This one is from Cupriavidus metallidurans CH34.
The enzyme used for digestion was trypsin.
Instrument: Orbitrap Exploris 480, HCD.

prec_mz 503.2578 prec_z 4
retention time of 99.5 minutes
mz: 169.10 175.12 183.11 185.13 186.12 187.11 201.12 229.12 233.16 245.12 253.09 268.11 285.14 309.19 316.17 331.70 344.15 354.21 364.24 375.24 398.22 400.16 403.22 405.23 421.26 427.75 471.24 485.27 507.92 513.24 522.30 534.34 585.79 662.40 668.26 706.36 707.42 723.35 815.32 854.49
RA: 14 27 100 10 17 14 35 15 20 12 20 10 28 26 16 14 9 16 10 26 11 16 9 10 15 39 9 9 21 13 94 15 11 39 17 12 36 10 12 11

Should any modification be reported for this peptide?
Yes, modified as follows: carbamidomethylation on K12.

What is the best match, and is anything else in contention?
  EVLFHDVSNDFK(cam)FVTR (confidence 90%)

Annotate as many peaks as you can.
m/z 169.10: int VS-H2O
m/z 175.12: y1
m/z 187.11: int VS
m/z 201.12: a2
m/z 229.12: b2
m/z 253.09: int HD
m/z 285.14: int FH
m/z 354.21: y5^2
m/z 375.24: y3
m/z 398.22: int LFH
m/z 400.16: int FHD
m/z 427.75: y6^2
m/z 507.92: y12^3
m/z 513.24: int LFHD
m/z 522.30: y4
m/z 585.79: y9^2
m/z 707.42: y5
m/z 723.35: b6-H2O
m/z 854.49: y6

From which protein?
Large ribosomal subunit protein bL31B (rpmE2, Q1LLG0), residues 11 to 26.

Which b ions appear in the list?
b2.

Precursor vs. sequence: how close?
Calculated m/z 503.2574 implies an error of +0.7 ppm.

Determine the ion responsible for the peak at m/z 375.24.
Identity of m/z 375.24: y3 - the last 3 residues (VTR), charge 1+.